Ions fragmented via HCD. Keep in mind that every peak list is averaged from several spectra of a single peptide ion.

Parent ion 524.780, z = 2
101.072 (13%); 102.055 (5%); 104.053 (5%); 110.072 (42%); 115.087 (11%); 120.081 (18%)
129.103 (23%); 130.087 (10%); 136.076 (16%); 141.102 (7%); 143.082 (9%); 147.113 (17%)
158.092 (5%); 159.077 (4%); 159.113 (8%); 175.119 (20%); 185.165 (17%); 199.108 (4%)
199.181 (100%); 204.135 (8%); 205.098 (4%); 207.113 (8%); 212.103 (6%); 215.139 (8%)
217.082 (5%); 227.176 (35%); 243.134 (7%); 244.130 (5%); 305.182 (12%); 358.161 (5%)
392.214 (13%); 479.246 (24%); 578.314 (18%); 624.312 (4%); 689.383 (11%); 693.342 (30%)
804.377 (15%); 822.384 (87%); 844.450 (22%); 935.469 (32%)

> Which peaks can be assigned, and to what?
{"102.055": "E immonium", "129.103": "y1-H2O", "130.087": "y1-NH3", "147.113": "y1", "159.077": "internal-TG", "199.181": "a2", "204.135": "y2", "215.139": "internal-LE-CO", "227.176": "b2", "243.134": "internal-LE", "305.182": "y3", "358.161": "internal-LED", "392.214": "y4", "479.246": "y5", "578.314": "y6", "693.342": "y7", "804.377": "y8-H2O", "822.384": "y8", "935.469": "y9"}

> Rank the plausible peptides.
ILEDVSSTGK, probability 0.99

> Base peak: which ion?
Identity of m/z 199.181: a2 - the first 2 residues (IL), charge 1+, minus CO.

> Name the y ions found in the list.
y1, y2, y3, y4, y5, y6, y7, y8 and y9.